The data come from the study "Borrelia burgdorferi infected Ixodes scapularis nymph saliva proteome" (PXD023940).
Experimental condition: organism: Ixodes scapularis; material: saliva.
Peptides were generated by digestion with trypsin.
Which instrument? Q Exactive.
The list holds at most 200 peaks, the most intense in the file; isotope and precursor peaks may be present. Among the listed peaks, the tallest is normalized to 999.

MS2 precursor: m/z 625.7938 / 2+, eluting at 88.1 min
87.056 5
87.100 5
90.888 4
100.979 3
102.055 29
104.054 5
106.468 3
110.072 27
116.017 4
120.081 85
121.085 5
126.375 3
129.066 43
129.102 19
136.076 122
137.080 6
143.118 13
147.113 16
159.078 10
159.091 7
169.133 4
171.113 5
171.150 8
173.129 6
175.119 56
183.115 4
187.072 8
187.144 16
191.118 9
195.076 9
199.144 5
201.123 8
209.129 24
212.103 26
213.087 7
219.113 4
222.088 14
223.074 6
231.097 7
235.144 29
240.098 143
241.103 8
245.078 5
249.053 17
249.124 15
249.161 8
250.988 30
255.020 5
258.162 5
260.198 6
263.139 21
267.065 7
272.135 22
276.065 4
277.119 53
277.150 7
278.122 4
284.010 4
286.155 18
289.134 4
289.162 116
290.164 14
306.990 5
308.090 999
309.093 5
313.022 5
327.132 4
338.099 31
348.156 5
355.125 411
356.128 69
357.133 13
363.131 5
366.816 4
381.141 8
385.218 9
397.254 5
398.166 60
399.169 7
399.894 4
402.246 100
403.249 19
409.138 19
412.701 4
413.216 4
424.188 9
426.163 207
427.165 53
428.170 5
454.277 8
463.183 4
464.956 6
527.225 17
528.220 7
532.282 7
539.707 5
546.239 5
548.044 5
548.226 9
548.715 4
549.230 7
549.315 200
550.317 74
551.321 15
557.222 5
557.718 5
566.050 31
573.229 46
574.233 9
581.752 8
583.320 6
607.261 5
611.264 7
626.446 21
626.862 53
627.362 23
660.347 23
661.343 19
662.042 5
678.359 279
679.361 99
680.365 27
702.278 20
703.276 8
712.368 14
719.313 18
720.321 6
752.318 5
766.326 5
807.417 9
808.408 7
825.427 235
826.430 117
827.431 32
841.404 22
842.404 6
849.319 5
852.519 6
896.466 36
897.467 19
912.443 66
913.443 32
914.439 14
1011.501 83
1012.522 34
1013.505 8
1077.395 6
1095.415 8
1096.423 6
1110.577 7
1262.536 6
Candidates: {"(pyro)-QQDAFEFINR": "99%"}
Modified residues: cyclisation to pyroglutamate on the N-terminus
Formula: C56H79N15O18
Calculated monoisotopic mass: 1249.5728 Da
Precursor mass error: +0.2 ppm
Share of listed intensity explained: 57%
Protein: Putative serine proteinase inhibitor (A0A4D5RKV1)
Species: Ixodes scapularis
Explained peaks: imm(N) (87.056); imm(E) (102.055); imm(F) (120.081); imm(F) M+1 (121.085); int(DA-CO) (159.078); y_1+ (175.119); int(DA) (187.072); int(AF-CO) (191.118); a_2+ (212.103); int(AF) (219.113); b_2-H2O+ (222.088); b_2-NH3+ (223.074); b_2+ (240.098); b_2+ M+1 (241.103); int(FE-CO) (249.124); y_2-NH3+ (272.135); int(FE) (277.119); int(FE) M+1 (278.122); y_2+ (289.162); y_2+ M+1 (290.164); a_3+ (327.132); b_3-NH3+ (338.099); int(AFE) (348.156); b_3+ (355.125); b_3+ M+1 (356.128); b_3+ M+2 (357.133); y_3-NH3+ (385.218); a_4+ (398.166); a_4+ M+1 (399.169); y_3+ (402.246); y_3+ M+1 (403.249); b_4-NH3+ (409.138); y_6++ (413.216); int(FEF) (424.188); b_4+ (426.163); b_4+ M+1 (427.165); b_4+ M+2 (428.170); int(DAFE) (463.183); y_4+ (549.315); y_4+ M+1 (550.317); y_4+ M+2 (551.321); b_5+ (573.229); b_5+ M+1 (574.233); y_5-H2O+ (660.347); y_5+ (678.359); y_5+ M+1 (679.361); y_5+ M+2 (680.365); b_6+ (702.278); b_6+ M+1 (703.276); y_6-H2O+ (807.417); y_6+ (825.427); y_6+ M+1 (826.430); y_6+ M+2 (827.431); y_7+ (896.466); y_7+ M+1 (897.467)